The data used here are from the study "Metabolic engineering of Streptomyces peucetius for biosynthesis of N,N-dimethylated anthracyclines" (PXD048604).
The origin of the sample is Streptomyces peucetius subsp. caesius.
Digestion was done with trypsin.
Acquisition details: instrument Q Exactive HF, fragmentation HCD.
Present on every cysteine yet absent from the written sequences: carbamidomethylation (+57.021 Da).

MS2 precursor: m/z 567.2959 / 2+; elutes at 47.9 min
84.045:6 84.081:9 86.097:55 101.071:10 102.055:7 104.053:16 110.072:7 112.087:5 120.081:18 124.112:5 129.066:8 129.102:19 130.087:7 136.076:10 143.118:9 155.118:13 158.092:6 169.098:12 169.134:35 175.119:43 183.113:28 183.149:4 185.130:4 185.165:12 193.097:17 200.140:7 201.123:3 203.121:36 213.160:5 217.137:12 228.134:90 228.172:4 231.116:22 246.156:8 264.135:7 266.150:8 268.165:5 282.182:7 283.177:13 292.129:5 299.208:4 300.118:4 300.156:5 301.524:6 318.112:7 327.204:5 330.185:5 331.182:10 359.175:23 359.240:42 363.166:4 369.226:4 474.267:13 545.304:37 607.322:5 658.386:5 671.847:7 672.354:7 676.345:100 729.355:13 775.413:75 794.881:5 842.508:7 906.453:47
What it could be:
  GAVMVMADLAR (99%)
Formula: C47H84N14O14S2
Error: +3.5 ppm
Share of listed intensity explained: 65%
Bonds covered: 9 of 10
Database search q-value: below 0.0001
From protein: Hypoxanthine phosphoribosyltransferase (hpt, A0ABY6IHT0)
Organism: Streptomyces peucetius
Precursor neutral mass: 1132.577 Da
Ions assigned: 175.119 (y1) | 246.156 (y2) | 359.240 (y3) | 474.267 (y4) | 545.304 (y5) | 676.345 (y6) | 775.413 (y7) | 906.453 (y8) | 129.066 (b2) | 228.134 (b3) | 359.175 (b4) | 158.092 (y1-NH3) | 101.071 (a2) | 200.140 (a3) | 331.182 (a4) | 185.130 (internal LA) | 203.121 (internal VM-CO) | 231.116 (internal VM) | 300.156 (internal ADL) | 318.112 (internal MAD) | 330.185 (internal VMV) | 86.097 (imm(L/I)) | 104.053 (imm(M)) | 112.087 (imm(R-NH3))